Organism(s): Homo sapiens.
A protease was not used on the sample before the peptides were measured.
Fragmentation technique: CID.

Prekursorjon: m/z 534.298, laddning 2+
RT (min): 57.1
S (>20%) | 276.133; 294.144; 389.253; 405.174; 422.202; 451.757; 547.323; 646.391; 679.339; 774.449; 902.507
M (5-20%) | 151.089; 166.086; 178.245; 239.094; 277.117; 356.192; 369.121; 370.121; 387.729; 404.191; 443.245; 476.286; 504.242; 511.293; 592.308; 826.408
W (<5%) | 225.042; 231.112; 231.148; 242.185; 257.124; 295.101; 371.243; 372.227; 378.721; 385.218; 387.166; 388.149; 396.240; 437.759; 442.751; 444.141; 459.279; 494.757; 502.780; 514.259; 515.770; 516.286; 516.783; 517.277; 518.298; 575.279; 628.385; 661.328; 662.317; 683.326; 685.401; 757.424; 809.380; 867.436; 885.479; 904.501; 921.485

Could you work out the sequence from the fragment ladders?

Precursor m/z 534.298, charge 2+, neutral mass 1066.581 Da.

y series read C-terminus first; origin at water plus a proton (19.018):
y1 166.086: +147.068 = F
y2 294.144: +128.058 = Q
y3 422.202: +128.058 = Q
y5 592.308: +170.106 = a gap consistent with A + V, or G + L/I
y6 679.339: +87.031 = S
y7 826.408: +147.069 = F
Subtract the last y ion from the whole peptide (MH+): 241.18 = a gap consistent with K + L/I

b series, reading in from the N-terminus, initial value a proton (1.007):
b2 242.185: +241.178 = a gap consistent with K + L/I
b3 389.253: +147.068 = F
b4 476.286: +87.033 = S
b5 547.323: +71.037 = A
b6 646.391: +99.068 = V
b7 774.449: +128.058 = Q
b8 902.507: +128.058 = Q
Final b -> MH+ less water: 147.07 = F

The steps fix {241.178}FSAVQQF, where a mass stands for residues that they leave open.

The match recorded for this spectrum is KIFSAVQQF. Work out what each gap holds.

241.178: KI, 241.179 by calculation
Its calculated mass is 1066.581 Da, and the precursor gives 1066.581.

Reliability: 0.99
Assignments: y1+ 166.09; b2+ 242.19; int QQ 257.12; y2-H2O+ 276.13; y2-NH3+ 277.12; y2+ 294.14; int VQQ 356.19; b3-H2O+ 371.24; b3-NH3+ 372.23; b7-H2O++ 378.72; b7++ 387.73; b3+ 389.25; y3-H2O+ 404.19; y3-NH3+ 405.17; y3+ 422.20; b8-H2O++ 442.75; b8-NH3++ 443.25; b8++ 451.76; b4+ 476.29; y4-NH3+ 504.24; b5+ 547.32; y5-NH3+ 575.28; y5+ 592.31; b6-H2O+ 628.39; b6+ 646.39; y6-H2O+ 661.33; y6-NH3+ 662.32; y6+ 679.34; b7-NH3+ 757.42; b7+ 774.45; y7-NH3+ 809.38; y7+ 826.41; b8-NH3+ 885.48; b8+ 902.51; y8-H2O+ 921.49